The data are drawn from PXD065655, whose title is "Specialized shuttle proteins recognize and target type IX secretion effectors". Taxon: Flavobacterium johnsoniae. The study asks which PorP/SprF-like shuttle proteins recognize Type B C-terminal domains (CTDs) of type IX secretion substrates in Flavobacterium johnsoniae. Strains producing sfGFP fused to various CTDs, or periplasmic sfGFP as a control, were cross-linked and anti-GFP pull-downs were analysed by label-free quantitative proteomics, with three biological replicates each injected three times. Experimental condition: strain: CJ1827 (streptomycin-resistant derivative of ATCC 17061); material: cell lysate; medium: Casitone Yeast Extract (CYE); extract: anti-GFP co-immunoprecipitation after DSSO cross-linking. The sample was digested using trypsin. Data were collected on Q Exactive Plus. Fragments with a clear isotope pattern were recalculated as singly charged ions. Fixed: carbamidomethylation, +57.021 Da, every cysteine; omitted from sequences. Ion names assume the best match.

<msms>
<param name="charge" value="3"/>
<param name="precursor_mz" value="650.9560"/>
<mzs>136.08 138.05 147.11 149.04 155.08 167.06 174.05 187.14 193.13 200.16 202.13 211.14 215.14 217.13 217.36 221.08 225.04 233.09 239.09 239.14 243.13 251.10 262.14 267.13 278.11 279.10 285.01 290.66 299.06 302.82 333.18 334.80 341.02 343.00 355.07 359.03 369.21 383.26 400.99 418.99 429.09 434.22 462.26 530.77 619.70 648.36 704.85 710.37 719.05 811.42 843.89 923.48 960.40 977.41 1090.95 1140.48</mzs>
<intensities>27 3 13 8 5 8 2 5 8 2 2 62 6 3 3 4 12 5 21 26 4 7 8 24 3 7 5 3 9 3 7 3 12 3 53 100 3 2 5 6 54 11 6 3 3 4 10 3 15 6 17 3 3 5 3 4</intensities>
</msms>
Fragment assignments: y(1) at 147.11, y(4) at 462.26, y(6) at 648.36, y(7) at 811.42, b(2) at 279.10, a(2) at 251.10, imm Y at 136.08
Candidate: YDPFNNNQM(+15.99)YSVN(+0.98)SIK [more likely than not]